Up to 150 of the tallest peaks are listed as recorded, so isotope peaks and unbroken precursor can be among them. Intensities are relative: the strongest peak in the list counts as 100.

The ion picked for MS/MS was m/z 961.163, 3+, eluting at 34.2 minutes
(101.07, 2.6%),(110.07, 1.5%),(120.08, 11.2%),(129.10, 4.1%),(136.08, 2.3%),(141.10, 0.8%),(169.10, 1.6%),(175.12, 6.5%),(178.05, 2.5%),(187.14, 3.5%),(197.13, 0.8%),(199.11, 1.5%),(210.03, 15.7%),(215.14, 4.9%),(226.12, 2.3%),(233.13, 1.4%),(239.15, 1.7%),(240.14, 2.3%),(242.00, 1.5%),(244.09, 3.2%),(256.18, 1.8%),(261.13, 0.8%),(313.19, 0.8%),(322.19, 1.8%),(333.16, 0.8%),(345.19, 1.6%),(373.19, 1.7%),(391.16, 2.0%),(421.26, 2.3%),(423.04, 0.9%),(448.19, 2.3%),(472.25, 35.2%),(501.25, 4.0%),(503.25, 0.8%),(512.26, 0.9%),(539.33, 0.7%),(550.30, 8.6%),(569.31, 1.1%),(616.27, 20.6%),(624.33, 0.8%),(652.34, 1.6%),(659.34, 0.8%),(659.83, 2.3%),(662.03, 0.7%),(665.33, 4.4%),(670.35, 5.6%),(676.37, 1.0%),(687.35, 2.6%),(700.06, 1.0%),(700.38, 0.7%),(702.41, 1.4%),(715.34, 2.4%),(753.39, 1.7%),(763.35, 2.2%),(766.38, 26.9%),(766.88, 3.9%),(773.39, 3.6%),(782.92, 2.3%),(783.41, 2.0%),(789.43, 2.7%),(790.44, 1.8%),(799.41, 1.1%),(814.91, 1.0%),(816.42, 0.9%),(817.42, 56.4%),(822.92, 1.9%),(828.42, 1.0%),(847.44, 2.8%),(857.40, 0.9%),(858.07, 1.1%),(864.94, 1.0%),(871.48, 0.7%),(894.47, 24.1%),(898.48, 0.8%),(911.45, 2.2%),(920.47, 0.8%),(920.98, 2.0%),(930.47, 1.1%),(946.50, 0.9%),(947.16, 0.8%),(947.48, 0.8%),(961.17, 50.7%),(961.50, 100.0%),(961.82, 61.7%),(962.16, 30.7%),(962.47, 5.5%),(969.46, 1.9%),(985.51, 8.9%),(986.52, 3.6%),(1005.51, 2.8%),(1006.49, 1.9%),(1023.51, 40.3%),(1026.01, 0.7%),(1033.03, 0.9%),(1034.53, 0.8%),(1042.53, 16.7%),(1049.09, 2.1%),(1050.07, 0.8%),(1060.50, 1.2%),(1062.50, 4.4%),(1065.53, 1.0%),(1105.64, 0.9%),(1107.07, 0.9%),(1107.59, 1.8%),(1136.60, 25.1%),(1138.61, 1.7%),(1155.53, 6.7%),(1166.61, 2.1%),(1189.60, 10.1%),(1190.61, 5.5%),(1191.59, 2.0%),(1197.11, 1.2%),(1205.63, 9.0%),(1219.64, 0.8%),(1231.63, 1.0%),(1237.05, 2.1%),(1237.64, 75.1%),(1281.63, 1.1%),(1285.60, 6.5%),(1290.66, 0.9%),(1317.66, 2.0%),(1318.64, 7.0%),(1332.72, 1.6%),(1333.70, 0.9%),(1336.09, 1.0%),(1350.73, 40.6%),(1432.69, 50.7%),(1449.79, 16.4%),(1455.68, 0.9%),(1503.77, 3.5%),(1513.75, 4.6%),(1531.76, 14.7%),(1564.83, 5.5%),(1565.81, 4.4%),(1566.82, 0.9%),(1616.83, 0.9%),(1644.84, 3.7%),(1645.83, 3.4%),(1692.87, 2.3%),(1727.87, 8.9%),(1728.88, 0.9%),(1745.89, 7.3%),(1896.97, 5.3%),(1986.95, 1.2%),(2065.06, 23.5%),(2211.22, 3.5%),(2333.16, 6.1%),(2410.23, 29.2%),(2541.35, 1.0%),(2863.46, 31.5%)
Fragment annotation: y1 175.12 | y2 322.19 | y3 421.26 | y4 550.30 | y5 665.33 | y6 766.38 | y7 894.47 | y8 1023.51 | y8^2 512.26 | y9 1136.60 | y10 1237.64 | y11 1350.73 | y12 1449.79 | y13 1564.83 | y13^2 782.92 | y14 1692.87 | y16 1896.97 | y18 2065.06 | y18^2 1033.03 | y21 2410.23 | y21^2 1205.63 | b2 256.18 | b4 472.25 | b5 569.31 | b6 670.35 | b7 817.42 | b9 985.51 | b10 1042.53 | b11 1189.60 | b12 1317.66 | b12^2 659.34 | b13 1432.69 | b14 1531.76 | b15 1644.84 | b15^2 822.92 | b16 1745.89 | b21^2 1166.61 | y8-H2O 1005.51 | y8-NH3 1006.49 | y8-H2O^2 503.25 | y10-H2O 1219.64 | y11-H2O 1332.72 | y11-NH3 1333.70 | y21-NH3^2 1197.11 | b2-NH3 239.15 | b2-NH3^2 120.08 | b6-H2O 652.34 | b7-H2O 799.41 | b14-H2O 1513.75 | b16-H2O 1727.87 | b16-NH3^2 864.94 | b17-H2O^2 920.98 | a7 789.43 | a14 1503.77 | int PA-CO 141.10 | int PA 169.10 | int IT-CO 187.14 | int IT-H2O 197.13 | int PT 199.11 | int IT 215.14 | int PAG 226.12 | int QD 244.09 | int GFQ 333.16 | int FPAG 373.19 | int FQD 391.16 | int GFQD 448.19 | int PAGFQ 501.25 | int PAGFQD 616.27 | Q immonium 101.07 | b11+i 1190.61 | b15+i 1645.83 | b16-H2O+i 1728.88
Best match: VRTDPTFPAGFQDVITIEKTDEVFR
Assignment confidence: 99%
Calculated monoisotopic mass: 2880.4658 Da
Matched intensity: 61%
Bond coverage: 21 of 24
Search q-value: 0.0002
Residues the ladder does not order: V1-R2, T3-D4, P8-A9

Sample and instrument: Source organism: Acanthamoeba castellanii str. Neff. Cysts bead-beaten, cyst walls purified on Percoll gradient and membrane filtration, reduced, alkylated, trypsin or chymotrypsin digestion; C18 nanoUPLC, 2-40% ACN gradient 40 or 90 min, Q Exactive or Q Exactive HF, data-dependent. The sample: strain: Neff; material: purified mature cyst walls. Proteins were cut into peptides with trypsin.